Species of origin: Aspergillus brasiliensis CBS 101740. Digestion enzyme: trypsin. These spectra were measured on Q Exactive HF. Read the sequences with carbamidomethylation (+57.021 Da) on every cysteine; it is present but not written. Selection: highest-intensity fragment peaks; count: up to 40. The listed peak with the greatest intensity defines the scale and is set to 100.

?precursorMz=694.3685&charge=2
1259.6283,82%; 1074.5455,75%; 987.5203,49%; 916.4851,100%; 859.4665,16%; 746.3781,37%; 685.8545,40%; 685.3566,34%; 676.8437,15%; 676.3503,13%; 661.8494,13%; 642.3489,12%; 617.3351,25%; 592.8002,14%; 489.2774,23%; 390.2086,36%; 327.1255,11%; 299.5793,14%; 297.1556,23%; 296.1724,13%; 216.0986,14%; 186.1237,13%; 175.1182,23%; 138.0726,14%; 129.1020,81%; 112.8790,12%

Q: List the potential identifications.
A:
1) KGQSAGLEQVGASR, 99%

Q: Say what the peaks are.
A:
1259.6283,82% y13; 1074.5455,75% y11; 987.5203,49% y10; 916.4851,100% y9; 859.4665,16% y8; 746.3781,37% y7; 685.8545,40% prec-17(2+); 685.3566,34% prec-18(2+); 676.8437,15% none; 676.3503,13% none; 661.8494,13% none; 642.3489,12% b7; 617.3351,25% y6; 592.8002,14% y12-18(2+); 489.2774,23% y5; 390.2086,36% y4; 327.1255,11% none; 299.5793,14% none; 297.1556,23% b3-17; 296.1724,13% b3-18; 216.0986,14% int QS; 186.1237,13% b2; 175.1182,23% y1; 138.0726,14% none; 129.1020,81% none; 112.8790,12% none

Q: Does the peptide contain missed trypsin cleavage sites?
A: Yes: after K1 (1 in all).

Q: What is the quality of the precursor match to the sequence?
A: Theoretical m/z = 694.3680, thus error = +0.7 ppm.